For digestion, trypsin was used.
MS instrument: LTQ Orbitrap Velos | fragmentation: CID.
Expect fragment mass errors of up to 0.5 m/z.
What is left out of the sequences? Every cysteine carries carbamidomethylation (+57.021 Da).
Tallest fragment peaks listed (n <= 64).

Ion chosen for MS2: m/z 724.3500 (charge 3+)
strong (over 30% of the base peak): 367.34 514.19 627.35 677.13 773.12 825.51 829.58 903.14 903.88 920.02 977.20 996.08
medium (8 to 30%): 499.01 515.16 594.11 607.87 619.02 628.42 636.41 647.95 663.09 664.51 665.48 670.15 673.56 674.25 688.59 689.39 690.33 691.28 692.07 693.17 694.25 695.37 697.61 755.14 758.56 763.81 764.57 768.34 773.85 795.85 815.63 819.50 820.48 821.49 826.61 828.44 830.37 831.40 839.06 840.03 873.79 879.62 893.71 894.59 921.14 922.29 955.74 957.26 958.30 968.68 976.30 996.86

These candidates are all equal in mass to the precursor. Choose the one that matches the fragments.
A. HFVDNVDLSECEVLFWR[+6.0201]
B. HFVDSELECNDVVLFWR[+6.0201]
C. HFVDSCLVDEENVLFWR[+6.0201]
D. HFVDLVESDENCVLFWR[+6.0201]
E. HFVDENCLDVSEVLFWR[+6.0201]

B
Matched b and y ion counts: 9 for A, 14 for B, 11 for C, 10 for D and 10 for E.

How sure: 0.99
Identified fragments: 367.34 (y2); 514.19 (y3); 515.16 (y3 isotope); 627.35 (y4); 628.42 (y4 isotope); 773.12 (b13++); 825.51 (y6); 826.61 (y6 isotope); 828.44 (b7); 829.58 (b14++); 903.14 (b15++); 996.08 (b16++)